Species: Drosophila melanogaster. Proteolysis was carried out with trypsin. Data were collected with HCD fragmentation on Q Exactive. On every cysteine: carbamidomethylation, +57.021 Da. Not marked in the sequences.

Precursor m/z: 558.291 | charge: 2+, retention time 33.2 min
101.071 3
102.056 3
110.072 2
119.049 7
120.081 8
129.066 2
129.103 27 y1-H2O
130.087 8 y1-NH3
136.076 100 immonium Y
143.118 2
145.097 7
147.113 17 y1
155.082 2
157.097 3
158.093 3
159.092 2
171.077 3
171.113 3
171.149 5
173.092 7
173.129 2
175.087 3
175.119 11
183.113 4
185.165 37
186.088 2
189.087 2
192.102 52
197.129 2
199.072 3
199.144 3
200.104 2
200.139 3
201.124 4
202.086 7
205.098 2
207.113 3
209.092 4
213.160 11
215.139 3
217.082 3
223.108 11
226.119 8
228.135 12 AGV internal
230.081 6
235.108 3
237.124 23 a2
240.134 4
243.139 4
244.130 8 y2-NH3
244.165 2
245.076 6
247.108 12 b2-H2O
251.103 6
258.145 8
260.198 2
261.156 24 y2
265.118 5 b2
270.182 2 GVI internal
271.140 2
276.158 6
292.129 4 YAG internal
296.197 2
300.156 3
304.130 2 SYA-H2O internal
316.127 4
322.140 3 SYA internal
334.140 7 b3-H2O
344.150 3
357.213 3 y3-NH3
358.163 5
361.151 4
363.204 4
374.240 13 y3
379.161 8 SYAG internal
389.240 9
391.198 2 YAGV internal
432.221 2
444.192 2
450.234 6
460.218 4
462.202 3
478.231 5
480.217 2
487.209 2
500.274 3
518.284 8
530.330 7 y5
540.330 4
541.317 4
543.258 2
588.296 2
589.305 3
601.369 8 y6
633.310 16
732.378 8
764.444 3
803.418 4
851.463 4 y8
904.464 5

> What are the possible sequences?
YTSYAGVINK
Chance of being right: 99%

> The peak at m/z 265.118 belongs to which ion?
The ion at m/z 265.118 is b2, corresponding to the first 2 residues (YT), charge 1+.